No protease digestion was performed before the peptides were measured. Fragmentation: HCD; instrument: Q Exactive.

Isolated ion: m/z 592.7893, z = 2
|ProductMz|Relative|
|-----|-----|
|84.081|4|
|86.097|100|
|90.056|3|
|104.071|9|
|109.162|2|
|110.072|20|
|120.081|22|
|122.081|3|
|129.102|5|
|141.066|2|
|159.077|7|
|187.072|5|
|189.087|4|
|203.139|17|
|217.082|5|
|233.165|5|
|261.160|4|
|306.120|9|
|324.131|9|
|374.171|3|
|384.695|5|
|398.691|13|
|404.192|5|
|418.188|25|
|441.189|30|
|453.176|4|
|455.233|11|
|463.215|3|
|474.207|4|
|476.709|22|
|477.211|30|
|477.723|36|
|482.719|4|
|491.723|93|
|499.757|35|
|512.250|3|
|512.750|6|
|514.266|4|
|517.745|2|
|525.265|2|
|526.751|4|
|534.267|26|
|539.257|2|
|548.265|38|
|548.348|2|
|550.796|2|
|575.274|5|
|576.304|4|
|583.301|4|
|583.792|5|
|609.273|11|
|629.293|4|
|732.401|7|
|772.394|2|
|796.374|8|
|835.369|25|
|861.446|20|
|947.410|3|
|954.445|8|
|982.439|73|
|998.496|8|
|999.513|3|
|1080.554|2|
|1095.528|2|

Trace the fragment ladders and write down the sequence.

Precursor m/z = 592.7893, charge = 2+, neutral mass = 1183.564 Da.

For the y series, read from the C-terminus and start from water plus a proton (19.018):
y1 90.056: +71.038 = A
y2 203.139: +113.083 = L/I
y? 576.304: +373.165 = an unresolved gap
y? 732.401: +156.097 = R
y? 861.446: +129.045 = E
y? 998.496: +137.050 = H
Subtracting the last y ion from MH+: 186.08 = a gap (could be W, or A + D, or E + G, in either order)

b ions read from the N-terminal end; the starting point is a proton (1.007):
b? 187.072: +186.065 = a gap (could be W, or A + D, or E + G, in either order)
b? 324.131: +137.059 = H
b? 453.176: +129.045 = E
b? 609.273: +156.097 = R
b? 835.369: +226.096 = a gap (could be E + P, in either order)
b? 982.439: +147.070 = F
b? 1095.528: +113.089 = L/I
End of the b ladder to MH+ - H2O: 71.03 = A

Partial sequence: [186.065]HER[226.096]FLA. Any L could be I.

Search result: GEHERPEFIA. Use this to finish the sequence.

- GE: calculated 186.064, observed 186.065
- PE: calculated 226.095, observed 226.096
Total: 1183.562 Da calculated, 1183.564 Da from the precursor.

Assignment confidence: 0.99
Fragment annotation:
m/z 86.097: L/I immonium
m/z 90.056: y1
m/z 110.072: H immonium
m/z 120.081: F immonium
m/z 159.077: a2
m/z 187.072: b2
m/z 203.139: y2
m/z 233.165: int. FI-CO
m/z 261.160: int. FI
m/z 306.120: b3-H2O
m/z 324.131: b3
m/z 374.171: int. PEF
m/z 418.188: b7²⁺
m/z 453.176: b4
m/z 482.719: b8-H2O²⁺
m/z 491.723: b8²⁺
m/z 499.757: y8²⁺
m/z 512.250: int. ERPE
m/z 539.257: b9-H2O²⁺
m/z 548.265: b9²⁺
m/z 576.304: y5
m/z 583.792: prec-H2O²⁺
m/z 609.273: b5
m/z 732.401: y6
m/z 835.369: b7
m/z 861.446: y7
m/z 954.445: a8
m/z 982.439: b8
m/z 998.496: y8
m/z 1095.528: b9